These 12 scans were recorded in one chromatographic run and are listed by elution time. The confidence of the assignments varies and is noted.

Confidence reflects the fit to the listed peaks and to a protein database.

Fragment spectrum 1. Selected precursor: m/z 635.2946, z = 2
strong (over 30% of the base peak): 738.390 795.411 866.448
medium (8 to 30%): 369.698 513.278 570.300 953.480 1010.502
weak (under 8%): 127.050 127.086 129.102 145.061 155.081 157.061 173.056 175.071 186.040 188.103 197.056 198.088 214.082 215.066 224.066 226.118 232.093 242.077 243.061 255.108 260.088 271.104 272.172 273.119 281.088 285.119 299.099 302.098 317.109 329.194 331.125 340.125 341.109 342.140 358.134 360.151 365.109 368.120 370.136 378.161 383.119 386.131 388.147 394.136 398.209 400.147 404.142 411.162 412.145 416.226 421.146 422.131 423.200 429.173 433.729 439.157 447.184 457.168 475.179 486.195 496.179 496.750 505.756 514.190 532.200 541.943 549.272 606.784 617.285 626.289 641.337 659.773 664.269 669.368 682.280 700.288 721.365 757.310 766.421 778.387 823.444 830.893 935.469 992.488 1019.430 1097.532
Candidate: GDSTQPNGGLSHT-(-0.98)
Estimated confidence: 55%
Matched peaks: 145.061 a2, 173.056 b2, 232.093 a3, 242.077 b3-18, 260.088 b3, 496.750 y10-18^2, 505.756 y10^2, 513.278 y5, 549.272 y11^2, 570.300 y6, 606.784 y12^2, 626.289 precursor-18^2, 682.280 b7-18, 700.288 b7, 757.310 b8, 992.488 y10-18, 1010.502 y10, 1097.532 y11

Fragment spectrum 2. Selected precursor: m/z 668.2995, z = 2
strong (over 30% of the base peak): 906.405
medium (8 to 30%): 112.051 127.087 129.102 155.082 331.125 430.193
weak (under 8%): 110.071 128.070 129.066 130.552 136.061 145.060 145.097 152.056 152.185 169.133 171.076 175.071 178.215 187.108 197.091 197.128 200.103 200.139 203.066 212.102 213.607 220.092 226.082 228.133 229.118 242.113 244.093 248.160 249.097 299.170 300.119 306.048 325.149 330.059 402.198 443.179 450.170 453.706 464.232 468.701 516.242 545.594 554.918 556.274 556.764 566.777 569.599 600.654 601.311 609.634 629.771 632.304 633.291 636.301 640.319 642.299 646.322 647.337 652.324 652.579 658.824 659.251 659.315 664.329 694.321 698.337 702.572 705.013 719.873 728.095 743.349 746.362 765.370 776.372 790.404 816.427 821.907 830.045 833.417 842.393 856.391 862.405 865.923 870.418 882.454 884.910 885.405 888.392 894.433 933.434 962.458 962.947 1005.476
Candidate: SDQVPDTESETK
Estimated confidence: 95%
Modified residues: none | Protein: Complement C3 (C3, Q2UVX4) | Species: Bos taurus
Matched peaks: 129.102 y1-18, 169.133 VP-28 internal, 175.071 a2, 197.128 VP internal, 200.139 QV-28 internal, 203.066 b2, 228.133 QV internal, 244.093 DQ internal, 248.160 y2, 331.125 b3, 402.198 a4, 430.193 b4, 443.179 PDTE internal, 453.706 y8^2, 464.232 y4, 659.251 PDTESE internal, 694.321 y6, 888.392 y8-18, 906.405 y8, 1005.476 y9

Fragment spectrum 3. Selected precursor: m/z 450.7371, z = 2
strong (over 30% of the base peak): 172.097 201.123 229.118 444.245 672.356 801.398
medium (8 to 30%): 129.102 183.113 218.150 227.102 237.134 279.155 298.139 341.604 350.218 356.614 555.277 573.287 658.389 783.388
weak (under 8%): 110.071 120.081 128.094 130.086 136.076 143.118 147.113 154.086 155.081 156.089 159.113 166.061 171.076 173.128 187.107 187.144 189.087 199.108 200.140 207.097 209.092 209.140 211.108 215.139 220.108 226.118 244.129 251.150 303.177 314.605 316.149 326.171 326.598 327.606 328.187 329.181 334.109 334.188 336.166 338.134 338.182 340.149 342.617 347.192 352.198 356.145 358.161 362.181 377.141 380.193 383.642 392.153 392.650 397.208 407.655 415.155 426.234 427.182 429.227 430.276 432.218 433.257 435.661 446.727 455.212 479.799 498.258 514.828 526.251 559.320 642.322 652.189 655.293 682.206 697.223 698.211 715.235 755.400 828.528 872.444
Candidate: VEVEPEAK
Estimated confidence: 99%
Modified residues: none | Protein: Sorting and assembly machinery component 50 homolog (SAMM50, Q9Y512) | Species: Homo sapiens
Matched peaks: 129.102 y1-18, 130.086 y1-17, 147.113 y1, 199.108 EP-28 internal, 200.140 y2-18, 201.123 a2, 209.092 EP-18 internal, 211.108 b2-18, 218.150 y2, 227.102 EP internal, 229.118 b2, 298.139 PEA internal, 326.171 VEP internal, 328.187 b3, 329.181 y3-18, 338.134 EPE-18 internal, 340.149 EVE-18 internal, 347.192 y3, 356.145 EPE internal, 358.161 EVE internal, 426.234 y4-18, 427.182 EPEA internal, 444.245 y4, 455.212 EVEP internal, 555.277 y5-18, 573.287 y5, 672.356 y6, 783.388 y7-18, 801.398 y7

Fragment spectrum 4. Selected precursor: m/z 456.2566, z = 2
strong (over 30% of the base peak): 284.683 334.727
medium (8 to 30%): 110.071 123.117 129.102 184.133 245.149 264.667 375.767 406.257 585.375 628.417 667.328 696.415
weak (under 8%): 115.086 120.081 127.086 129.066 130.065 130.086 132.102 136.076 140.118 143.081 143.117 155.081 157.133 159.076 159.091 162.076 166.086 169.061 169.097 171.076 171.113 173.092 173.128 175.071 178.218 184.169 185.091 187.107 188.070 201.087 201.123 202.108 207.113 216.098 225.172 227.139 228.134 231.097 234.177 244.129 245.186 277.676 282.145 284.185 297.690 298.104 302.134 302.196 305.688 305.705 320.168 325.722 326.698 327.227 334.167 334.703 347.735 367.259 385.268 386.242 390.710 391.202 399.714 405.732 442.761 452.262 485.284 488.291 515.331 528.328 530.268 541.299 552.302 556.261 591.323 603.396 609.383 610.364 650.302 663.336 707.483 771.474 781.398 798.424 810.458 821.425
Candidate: TNSARHLL
Estimated confidence: 90%
Modified residues: none | Protein: Serine/threonine-protein kinase Sgk1 (SGK1, O00141) | Species: Homo sapiens
Matched peaks: 110.071 imm(H), 132.102 y1, 216.098 b2, 245.186 y2, 334.167 b6^2, 390.710 b7^2, 405.732 y7^2, 530.268 b5, 609.383 y5, 650.302 b6-17, 667.328 b6, 696.415 y6, 810.458 y7

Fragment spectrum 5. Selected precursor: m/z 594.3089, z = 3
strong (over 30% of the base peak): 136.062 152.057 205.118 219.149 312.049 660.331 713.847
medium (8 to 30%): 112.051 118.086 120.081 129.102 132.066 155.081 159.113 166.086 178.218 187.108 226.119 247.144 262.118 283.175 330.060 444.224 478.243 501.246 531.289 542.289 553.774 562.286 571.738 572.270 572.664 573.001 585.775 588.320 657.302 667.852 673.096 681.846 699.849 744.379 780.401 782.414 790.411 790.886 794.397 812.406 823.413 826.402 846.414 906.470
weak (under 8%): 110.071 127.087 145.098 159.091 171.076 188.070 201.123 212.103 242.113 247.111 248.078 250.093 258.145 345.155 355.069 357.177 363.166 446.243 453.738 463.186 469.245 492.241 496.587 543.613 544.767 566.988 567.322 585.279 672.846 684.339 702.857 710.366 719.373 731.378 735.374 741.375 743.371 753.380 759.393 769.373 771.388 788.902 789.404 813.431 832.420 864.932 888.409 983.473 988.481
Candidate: FNTVKEAKEQTGATASV
Estimated confidence: 99%
Modified residues: none | Protein: Succinate--CoA ligase [ADP/GDP-forming] subunit alpha, mitochondrial (SUCLG1, P53597) | Species: Homo sapiens
Matched peaks: 118.086 y1, 120.081 imm(F), 187.108 y2-18, 205.118 y2, 258.145 y3-18, 262.118 b2, 345.155 b3-18, 363.166 b3, 444.224 b4-18, 702.857 b13^2, 719.373 b6, 744.379 b14-18^2, 753.380 b14^2, 788.902 b15^2, 789.404 b15^2 M+1, 790.411 b7, 823.413 b16-18^2, 832.420 b16^2

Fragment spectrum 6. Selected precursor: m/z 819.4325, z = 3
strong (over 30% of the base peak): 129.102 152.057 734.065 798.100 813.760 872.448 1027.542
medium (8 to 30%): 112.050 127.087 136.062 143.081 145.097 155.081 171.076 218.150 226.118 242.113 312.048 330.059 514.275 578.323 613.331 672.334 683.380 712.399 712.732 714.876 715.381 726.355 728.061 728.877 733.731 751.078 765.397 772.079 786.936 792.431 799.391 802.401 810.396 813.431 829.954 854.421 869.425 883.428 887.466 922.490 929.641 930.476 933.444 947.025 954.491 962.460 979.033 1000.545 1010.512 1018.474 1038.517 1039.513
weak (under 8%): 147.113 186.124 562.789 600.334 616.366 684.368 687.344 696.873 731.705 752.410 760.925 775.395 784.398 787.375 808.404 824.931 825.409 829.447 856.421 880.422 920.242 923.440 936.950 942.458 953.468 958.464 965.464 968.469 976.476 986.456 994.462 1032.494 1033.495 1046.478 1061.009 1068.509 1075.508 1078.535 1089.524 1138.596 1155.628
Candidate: not identified

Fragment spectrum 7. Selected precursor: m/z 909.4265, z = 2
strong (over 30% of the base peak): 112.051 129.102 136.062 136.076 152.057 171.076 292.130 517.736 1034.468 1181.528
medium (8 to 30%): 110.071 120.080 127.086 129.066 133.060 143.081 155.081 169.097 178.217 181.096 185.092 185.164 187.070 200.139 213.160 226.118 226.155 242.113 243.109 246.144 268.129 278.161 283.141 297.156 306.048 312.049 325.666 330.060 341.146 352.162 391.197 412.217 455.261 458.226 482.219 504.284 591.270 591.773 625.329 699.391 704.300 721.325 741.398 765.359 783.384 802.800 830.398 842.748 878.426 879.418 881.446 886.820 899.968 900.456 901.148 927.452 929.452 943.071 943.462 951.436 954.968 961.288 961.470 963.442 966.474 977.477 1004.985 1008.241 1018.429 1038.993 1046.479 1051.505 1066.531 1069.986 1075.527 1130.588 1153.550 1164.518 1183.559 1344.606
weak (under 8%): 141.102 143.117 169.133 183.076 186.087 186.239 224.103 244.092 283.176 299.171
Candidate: no peptide assigned

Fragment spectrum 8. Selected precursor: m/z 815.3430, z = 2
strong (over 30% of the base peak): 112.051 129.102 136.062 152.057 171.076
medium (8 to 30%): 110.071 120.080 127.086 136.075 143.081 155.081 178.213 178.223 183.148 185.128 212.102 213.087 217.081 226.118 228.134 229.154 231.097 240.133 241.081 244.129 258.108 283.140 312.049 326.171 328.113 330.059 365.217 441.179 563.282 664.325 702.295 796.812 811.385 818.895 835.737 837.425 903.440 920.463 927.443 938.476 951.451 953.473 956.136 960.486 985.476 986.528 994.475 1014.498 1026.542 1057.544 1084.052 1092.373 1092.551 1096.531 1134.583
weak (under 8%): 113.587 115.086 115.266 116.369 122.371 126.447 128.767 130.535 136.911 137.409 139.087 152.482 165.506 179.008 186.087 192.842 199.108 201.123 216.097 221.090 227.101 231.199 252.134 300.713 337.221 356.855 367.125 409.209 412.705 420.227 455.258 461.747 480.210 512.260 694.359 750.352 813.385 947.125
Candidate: none found

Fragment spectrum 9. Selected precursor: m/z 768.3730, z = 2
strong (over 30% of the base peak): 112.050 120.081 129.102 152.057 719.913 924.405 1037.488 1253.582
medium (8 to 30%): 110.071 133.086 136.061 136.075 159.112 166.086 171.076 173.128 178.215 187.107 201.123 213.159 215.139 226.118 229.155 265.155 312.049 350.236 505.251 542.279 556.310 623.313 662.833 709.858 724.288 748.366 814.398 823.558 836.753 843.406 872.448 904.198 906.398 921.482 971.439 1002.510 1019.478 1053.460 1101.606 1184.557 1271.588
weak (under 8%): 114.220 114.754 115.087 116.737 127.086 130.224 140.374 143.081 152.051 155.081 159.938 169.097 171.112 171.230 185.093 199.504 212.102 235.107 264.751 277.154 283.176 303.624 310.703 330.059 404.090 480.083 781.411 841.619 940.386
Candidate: TVIGDHGDELFSVF
Estimated confidence: 99%
Modified residues: none | Protein: Liver carboxylesterase 1 (CES1, P23141) | Species: Homo sapiens
Matched peaks: 110.071 imm(H), 120.081 imm(F), 166.086 y1, 173.128 a2, 201.123 b2, 265.155 y2, 623.313 b6, 906.398 b9-18, 924.405 b9, 1019.478 b10-18, 1037.488 b10, 1184.557 b11, 1253.582 b12-18, 1271.588 b12

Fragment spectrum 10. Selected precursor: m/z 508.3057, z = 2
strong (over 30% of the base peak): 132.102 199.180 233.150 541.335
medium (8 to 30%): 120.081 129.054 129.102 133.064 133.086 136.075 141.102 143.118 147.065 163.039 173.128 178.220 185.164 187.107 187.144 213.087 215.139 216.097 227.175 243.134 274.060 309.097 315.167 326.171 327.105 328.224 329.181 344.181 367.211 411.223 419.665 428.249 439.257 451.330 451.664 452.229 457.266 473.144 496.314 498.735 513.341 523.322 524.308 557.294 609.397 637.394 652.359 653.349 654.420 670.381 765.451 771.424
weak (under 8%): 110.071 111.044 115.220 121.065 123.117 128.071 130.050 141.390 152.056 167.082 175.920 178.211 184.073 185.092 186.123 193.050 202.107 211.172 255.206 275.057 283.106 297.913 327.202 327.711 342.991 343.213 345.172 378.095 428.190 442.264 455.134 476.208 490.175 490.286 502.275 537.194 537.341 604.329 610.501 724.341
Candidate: LLTNVLETL
Estimated confidence: 98%
Modified residues: none | Protein: Cleavage and polyadenylation specificity factor subunit 2 (CPSF2, Q9P2I0) | Species: Homo sapiens
Matched peaks: 132.102 y1, 199.180 a2, 215.139 y2-18, 227.175 b2, 233.150 y2, 315.167 TNV internal, 327.202 NVL internal, 328.224 b3, 329.181 LTN internal, 344.181 y3-18, 428.249 LTNV internal, 442.264 b4, 457.266 y4-18, 513.341 a5, 523.322 b5-18, 524.308 b5-17, 541.335 b5, 637.394 b6-17, 654.420 b6, 670.381 y6-18, 765.451 b7-18, 771.424 y7-18

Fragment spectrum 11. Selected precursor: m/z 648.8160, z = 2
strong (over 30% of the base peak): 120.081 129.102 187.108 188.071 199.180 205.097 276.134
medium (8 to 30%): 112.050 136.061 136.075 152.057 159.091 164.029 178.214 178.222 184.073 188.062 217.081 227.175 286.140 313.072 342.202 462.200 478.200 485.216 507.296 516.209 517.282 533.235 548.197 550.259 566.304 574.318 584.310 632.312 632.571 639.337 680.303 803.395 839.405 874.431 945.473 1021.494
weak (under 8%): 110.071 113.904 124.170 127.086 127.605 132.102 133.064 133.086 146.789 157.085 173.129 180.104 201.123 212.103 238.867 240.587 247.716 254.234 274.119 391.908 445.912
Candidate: ILDPYSNAFAW
Estimated confidence: 95%
Modified residues: none | Protein: Macrophage mannose receptor 1 (MRC1, P22897) | Species: Homo sapiens
Matched peaks: 120.081 imm(F), 136.075 imm(Y), 159.091 imm(W), 199.180 a2, 205.097 y1, 227.175 b2, 276.134 y2, 342.202 b3, 462.200 PYSN internal, 533.235 PYSNA internal, 584.310 b5-18, 680.303 PYSNAF internal, 803.395 b7, 874.431 b8, 1021.494 b9

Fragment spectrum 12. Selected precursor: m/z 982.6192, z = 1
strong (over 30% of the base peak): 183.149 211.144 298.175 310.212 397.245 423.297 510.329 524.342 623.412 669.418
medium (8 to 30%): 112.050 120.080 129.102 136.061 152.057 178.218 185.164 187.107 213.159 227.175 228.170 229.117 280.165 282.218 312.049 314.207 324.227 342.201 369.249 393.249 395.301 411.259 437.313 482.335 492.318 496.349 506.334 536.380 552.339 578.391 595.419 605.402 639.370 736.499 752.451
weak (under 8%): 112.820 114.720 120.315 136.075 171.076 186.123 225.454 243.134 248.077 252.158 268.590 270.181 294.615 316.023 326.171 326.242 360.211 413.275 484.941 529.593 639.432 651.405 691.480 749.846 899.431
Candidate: LLSPLVLEV
Estimated confidence: 95%
Modified residues: none | Protein: Keratin, type II cytoskeletal 8 (KRT8, P05787) | Species: Homo sapiens
Matched peaks: 227.175 b2, 229.117 y2-18, 280.165 LSP-18 internal, 298.175 LSP internal, 310.212 PLV internal, 314.207 b3, 326.242 LVL internal, 342.201 y3-18, 360.211 y3, 393.249 b4-18, 397.245 SPLV internal, 411.259 b4, 423.297 PLVL internal, 496.349 a5, 506.334 b5-18, 524.342 b5, 552.339 PLVLE internal, 595.419 a6, 605.402 b6-18, 623.412 b6, 651.405 y6-18, 669.418 y6, 736.499 b7

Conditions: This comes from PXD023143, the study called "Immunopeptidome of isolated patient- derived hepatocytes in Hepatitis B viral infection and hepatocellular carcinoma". Sample: Homo sapiens. The sample: extract: HLA-I bound peptides (immunoprecipitation). Protease digestion: not performed. MS2 spectra: HCD, acquired on Orbitrap Fusion Lumos.